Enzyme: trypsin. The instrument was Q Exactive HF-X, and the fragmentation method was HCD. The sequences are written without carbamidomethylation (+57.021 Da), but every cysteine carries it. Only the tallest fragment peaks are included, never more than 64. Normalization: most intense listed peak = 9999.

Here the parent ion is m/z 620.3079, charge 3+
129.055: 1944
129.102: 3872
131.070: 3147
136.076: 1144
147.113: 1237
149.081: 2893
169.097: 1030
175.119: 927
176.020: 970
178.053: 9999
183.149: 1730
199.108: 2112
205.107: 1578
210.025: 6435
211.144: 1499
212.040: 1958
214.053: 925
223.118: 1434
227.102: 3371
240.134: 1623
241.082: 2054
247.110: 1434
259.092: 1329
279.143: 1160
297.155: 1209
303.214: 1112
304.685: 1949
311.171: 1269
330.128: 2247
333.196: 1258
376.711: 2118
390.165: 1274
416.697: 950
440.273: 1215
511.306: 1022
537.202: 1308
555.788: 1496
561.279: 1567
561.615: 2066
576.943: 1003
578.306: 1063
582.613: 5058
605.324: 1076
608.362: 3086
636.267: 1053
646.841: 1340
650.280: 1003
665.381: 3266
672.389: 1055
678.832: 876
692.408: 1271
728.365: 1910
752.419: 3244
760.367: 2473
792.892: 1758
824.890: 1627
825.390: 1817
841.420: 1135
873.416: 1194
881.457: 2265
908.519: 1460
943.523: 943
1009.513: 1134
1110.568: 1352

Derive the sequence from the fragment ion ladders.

The 3+ precursor ion, m/z 620.3079, has neutral mass 1857.902 Da.

y series read C-terminus first; origin at water plus a proton (19.018):
y1 147.113: +128.095 = K
y2 303.214: +156.101 = R
y3 440.273: +137.059 = H
y4 511.306: +71.033 = A
y5 608.362: +97.056 = P
y6 665.381: +57.019 = G
y7 752.419: +87.038 = S
y8 881.457: +129.038 = E
y9 1009.513: +128.056 = Q
y10 1110.568: +101.055 = T
Gap between the last y ion and the whole peptide (MH+): 748.34 = residues not identified by this step

The b-ion series, read from the N-terminus, with a start of 1.007 (one proton):
b2 211.144: +210.137 = a gap consistent with L/I + P
b 650.280: +439.136 = residues not identified by this step

Across the two ladders, b 650.280 to the complement of y 1110.568: 99.07 = V

Combined: <210.137><439.136>VTQESGPAHRK. These steps give only the mass of each gap.

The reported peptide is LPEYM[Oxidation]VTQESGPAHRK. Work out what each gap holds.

LP accounts for the 210.137 gap (calc. 210.137).
EYM[Oxidation] accounts for the 439.136 gap (calc. 439.141).
Its calculated mass is 1857.904 Da, and the precursor gives 1857.902.

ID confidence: 99%
Fragment assignments:
ion	m/z
y(1)-H2O	129.102
imm Y	136.076
y(1)	147.113
a(2)	183.149
b(2)	211.144
y(2)	303.214
y(5)++	304.685
y(6)++	333.196
y(7)++	376.711
int(PEY)	390.165
y(3)	440.273
y(4)	511.306
int(PEYM[Oxidation])	537.202
y(10)++	555.788
y(15)+++	582.613
y(11)++	605.324
y(5)	608.362
int(PEYM[Oxidation]V)	636.267
y(12)-CH4SO++	646.841
b(5)	650.280
y(6)	665.381
y(12)++	678.832
y(13)-CH4SO++	728.365
y(7)	752.419
y(13)++	760.367
y(14)-CH4SO++	792.892
y(14)++	824.890
y(14)++ isotope	825.390
y(15)-CH4SO++	841.420
y(15)++	873.416
y(8)	881.457
y(9)	1009.513
y(10)	1110.568